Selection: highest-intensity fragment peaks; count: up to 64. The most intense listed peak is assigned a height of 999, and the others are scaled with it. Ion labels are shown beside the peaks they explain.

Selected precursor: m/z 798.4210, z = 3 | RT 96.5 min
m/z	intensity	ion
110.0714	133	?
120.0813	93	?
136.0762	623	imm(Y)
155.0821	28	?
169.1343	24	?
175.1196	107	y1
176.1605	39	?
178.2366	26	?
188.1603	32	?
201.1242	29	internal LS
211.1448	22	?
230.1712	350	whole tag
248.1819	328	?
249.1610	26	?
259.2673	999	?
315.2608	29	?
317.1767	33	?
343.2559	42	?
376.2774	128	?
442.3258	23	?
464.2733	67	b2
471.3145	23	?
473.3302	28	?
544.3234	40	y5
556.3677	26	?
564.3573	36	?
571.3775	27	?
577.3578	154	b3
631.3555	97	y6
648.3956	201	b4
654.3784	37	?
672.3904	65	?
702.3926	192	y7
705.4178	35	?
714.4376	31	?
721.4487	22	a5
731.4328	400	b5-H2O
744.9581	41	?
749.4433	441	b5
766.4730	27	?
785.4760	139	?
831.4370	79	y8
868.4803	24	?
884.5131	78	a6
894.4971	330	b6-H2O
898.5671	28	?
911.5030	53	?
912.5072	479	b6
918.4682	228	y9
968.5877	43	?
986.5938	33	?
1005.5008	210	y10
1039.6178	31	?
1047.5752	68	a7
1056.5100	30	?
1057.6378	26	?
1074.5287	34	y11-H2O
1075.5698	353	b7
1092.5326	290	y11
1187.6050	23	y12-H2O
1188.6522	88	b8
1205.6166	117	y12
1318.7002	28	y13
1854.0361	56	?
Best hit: (tmt)-YALATYYLLSSSEASANLAR
Confidence in the match: 0.99
Mods: a TMT 6/10/11-plex tag on the N-terminus
Formula: C105[13C]4H170N25[15N]O34
Monoisotopic mass: 2392.2477 Da
Precursor mass error: -2.7 ppm
Species: Bacillus subtilis
Order taken from the database: Y1-A2, A16-A19

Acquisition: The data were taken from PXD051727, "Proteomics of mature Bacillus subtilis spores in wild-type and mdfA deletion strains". Organism: Bacillus subtilis PY79. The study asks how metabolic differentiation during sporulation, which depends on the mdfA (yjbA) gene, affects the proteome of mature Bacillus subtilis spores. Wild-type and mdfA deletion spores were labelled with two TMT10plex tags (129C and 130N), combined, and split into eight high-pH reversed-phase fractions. Sample conditions: strain: PY79; material: mature spores; extract: high pH reversed-phase peptide fraction; fraction: 7. Proteolysis was carried out with trypsin. The instrument in this experiment was Orbitrap Fusion.